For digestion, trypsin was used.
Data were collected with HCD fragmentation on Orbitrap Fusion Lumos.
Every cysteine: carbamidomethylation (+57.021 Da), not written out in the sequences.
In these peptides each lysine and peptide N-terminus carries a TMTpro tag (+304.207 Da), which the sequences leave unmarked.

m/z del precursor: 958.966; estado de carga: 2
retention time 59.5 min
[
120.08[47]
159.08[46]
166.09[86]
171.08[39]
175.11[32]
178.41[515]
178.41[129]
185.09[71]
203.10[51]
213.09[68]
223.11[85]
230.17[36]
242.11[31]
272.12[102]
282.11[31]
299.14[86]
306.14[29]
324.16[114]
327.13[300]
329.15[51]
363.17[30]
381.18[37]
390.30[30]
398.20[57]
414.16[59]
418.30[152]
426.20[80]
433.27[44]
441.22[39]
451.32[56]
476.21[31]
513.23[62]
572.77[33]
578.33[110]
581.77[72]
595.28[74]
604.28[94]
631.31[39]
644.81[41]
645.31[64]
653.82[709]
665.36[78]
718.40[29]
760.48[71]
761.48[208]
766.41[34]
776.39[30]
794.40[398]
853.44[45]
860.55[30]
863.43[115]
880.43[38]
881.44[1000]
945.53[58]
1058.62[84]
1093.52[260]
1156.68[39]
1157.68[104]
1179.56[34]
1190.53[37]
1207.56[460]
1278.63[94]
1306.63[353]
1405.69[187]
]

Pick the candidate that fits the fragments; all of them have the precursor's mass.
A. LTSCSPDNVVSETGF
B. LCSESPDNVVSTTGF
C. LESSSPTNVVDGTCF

LCSESPDNVVSTTGF, listed as B. Counting the matched b and y ions gives 8 for A, 12 for B and 2 for C.

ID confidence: 99%
Matched peaks:
immonium F 120.08
int TG 159.08
y1 166.09
int TT-CO 175.11
int SP 185.09
int TT 203.10
int PD 213.09
y2 223.11
y3-H2O 306.14
y3 324.16
int PDN 327.13
int DNV 329.15
a1 390.30
int SPDN 414.16
b1 418.30
int PDNV 426.20
b2 578.33
b3 665.36
a4 766.41
b4-H2O 776.39
b4 794.40
a5 853.44
b5-H2O 863.43
b5 881.44
b7 1093.52
a8 1179.56
b8-NH3 1190.53
b8 1207.56
a9 1278.63
b9 1306.63
b10 1405.69